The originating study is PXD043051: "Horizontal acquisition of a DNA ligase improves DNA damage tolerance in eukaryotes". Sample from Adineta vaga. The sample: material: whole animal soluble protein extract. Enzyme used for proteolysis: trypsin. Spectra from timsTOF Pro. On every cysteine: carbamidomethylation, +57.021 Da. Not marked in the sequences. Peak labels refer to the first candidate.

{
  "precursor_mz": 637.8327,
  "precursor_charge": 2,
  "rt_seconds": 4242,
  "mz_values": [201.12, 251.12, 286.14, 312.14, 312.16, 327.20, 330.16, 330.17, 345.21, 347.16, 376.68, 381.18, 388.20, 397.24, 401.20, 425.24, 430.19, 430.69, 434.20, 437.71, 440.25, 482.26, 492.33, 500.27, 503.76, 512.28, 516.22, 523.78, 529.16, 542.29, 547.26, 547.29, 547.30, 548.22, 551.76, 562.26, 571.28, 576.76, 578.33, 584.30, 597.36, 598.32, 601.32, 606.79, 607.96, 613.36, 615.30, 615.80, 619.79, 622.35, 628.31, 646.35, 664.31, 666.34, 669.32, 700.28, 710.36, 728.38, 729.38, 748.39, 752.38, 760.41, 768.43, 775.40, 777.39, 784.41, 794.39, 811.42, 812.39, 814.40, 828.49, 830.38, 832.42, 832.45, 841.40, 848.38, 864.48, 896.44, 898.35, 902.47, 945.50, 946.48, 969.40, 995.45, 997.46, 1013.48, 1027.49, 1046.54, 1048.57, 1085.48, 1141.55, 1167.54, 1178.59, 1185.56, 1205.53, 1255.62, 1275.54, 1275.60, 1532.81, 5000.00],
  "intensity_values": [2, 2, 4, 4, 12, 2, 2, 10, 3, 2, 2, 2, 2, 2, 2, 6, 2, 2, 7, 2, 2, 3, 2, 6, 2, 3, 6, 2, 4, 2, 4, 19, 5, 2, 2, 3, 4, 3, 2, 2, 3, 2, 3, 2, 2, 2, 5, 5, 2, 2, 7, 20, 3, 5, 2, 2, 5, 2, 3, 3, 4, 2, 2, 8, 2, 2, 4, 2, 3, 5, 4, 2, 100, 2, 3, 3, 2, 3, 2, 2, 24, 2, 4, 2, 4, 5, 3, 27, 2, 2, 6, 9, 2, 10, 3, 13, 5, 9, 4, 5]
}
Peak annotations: y3 +GDR 347.16; y4 +S 434.20; y5 +L 547.29; y6 +V 646.35; y7 +E 775.40; y7++ 388.20; y8 +G 832.42; y9 +L 945.50; y10 +T 1046.54; y10++ 523.78; b3 +DLT 330.17; b5 +LG 500.27; b7 +EV 728.38; y8-H2O 814.40; b3-H2O 312.16; b4-H2O 425.24; b5-H2O 482.26; b7-H2O 710.36; a2 201.12; internal GEV 286.14
Best candidate: DLTLGEVLSGDR
Conf.: 99%
Theoretical neutral mass: 1273.6514 Da; Cleavages seen: 8 of 11; Neutral mass: 1273.651 Da